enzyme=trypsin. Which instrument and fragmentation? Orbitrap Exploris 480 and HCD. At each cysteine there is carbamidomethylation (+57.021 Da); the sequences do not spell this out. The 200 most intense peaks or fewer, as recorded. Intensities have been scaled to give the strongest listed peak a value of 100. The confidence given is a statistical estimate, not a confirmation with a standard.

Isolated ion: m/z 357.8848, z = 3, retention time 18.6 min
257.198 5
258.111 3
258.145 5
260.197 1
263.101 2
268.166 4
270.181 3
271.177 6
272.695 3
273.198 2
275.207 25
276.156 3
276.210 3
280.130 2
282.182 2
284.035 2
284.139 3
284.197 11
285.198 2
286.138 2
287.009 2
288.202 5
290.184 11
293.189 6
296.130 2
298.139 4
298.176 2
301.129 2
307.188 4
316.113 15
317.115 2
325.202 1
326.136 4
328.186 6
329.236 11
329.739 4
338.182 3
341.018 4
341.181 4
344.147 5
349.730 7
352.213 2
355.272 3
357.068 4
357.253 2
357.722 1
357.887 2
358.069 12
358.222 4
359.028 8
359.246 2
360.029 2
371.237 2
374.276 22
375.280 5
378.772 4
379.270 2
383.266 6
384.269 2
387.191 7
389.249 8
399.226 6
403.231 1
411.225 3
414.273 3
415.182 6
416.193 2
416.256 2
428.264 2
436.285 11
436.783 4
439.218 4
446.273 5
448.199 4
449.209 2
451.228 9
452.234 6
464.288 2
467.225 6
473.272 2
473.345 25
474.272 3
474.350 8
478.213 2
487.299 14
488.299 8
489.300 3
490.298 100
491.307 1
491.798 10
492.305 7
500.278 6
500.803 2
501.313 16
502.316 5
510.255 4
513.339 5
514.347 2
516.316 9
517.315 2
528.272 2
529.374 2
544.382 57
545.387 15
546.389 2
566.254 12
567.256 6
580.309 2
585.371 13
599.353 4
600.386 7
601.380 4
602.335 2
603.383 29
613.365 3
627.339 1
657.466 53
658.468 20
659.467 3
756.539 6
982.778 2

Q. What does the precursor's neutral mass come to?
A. 1070.633 Da, from (m/z − 1.00728) × 3.

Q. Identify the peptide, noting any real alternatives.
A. AEDVLAVVKK 99%

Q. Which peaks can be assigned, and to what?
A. 257.20 -> y2-H2O | 270.18 -> int(AVV) | 272.70 -> y5++ | 273.20 -> y5++ iso1 | 275.21 -> y2 | 276.21 -> y2 iso1 | 284.20 -> int(VLA) | 285.20 -> int(VLA) iso1 | 316.11 -> b3 | 317.12 -> b3 iso1 | 326.14 -> int(EDV-H2O) | 328.19 -> int(DVL) | 329.24 -> y6++ | 329.74 -> y6++ iso1 | 344.15 -> int(EDV) | 352.21 -> prec-NH3+++ | 357.89 -> prec+++ | 374.28 -> y3 | 375.28 -> y3 iso1 | 378.77 -> y7++ | 379.27 -> y7++ iso1 | 383.27 -> int(VLAV) | 384.27 -> int(VLAV) iso1 | 399.23 -> int(DVLA) | 415.18 -> b4 | 436.29 -> y8++ | 436.78 -> y8++ iso1 | 473.35 -> y4 | 474.35 -> y4 iso1 | 491.80 -> y9-H2O++ | 492.31 -> y9-H2O++ iso1 | 500.80 -> y9++ | 510.26 -> b5-H2O | 528.27 -> b5 | 544.38 -> y5 | 545.39 -> y5 iso1 | 546.39 -> y5 iso2 | 657.47 -> y6 | 658.47 -> y6 iso1 | 659.47 -> y6 iso2 | 756.54 -> y7

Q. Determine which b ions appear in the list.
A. b3, b4 and b5.

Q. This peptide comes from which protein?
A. Fibril biogenesis regulator DifD (difD, Q1CXR3), residues 108 to 117.

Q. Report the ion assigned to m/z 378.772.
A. You are looking at y7++ at m/z 378.772, which corresponds to the last 7 residues (VLAVVKK), charge 2+.